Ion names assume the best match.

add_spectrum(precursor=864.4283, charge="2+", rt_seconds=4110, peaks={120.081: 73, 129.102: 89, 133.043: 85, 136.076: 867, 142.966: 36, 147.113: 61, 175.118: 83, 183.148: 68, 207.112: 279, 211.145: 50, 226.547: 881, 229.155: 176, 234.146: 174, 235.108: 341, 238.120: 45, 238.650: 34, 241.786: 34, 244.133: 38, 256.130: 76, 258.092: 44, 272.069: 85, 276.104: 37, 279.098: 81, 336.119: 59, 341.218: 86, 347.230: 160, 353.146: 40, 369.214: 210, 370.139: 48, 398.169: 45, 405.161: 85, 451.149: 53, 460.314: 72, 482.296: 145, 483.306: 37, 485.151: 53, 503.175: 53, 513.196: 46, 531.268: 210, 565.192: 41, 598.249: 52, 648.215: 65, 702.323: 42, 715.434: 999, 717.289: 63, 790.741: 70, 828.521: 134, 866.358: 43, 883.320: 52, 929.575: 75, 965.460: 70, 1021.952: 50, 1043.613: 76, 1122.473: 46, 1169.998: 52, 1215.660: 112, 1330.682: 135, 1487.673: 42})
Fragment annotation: 147.11: y1 +K | 234.15: y2 +S | 347.23: y3 +I | 460.31: y4 +I | 715.43: y7 +PSA | 828.52: y8 +I | 929.58: y9 +T | 1043.61: y10 +N | 1215.66: y12 +GD | 1330.68: y13 +D | 235.11: b2 +YA | 398.17: b3 +Y | 513.20: b4 +D | 129.10: y1-18 | 883.32: b8-17 | 207.11: a2 | 183.15: internal-IP-28 | 211.15: internal-IP | 238.12: internal-PSA-18 | 256.13: internal-PSA | 279.10: internal-YD | 336.12: internal-YDG | 369.21: internal-IPSA | 451.15: internal-YDGD | 482.30: internal-PSAII | 136.08: Y immonium
Match: YAYDGDNTIPSAIISK (very high, 99%)
Elemental formula: C77H118N18O27; Monoisotopic mass: 1726.8414 Da; Error: +0.4 ppm; Matched intensity: 61%; Bond coverage: 11 of 15; Protein: Uncharacterized protein (CBS1_10145, A0ABX5QU51); Residues: 262-277; Observed mass: 1726.842 Da

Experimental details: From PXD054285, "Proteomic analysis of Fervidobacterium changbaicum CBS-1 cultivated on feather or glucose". Organism: Fervidobacterium changbaicum. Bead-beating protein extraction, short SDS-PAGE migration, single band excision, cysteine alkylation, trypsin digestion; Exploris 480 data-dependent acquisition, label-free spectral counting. The sample: strain: CBS-1; genome: CP026721. The proteins were cleaved with trypsin. Acquisition instrument: Orbitrap Exploris 480.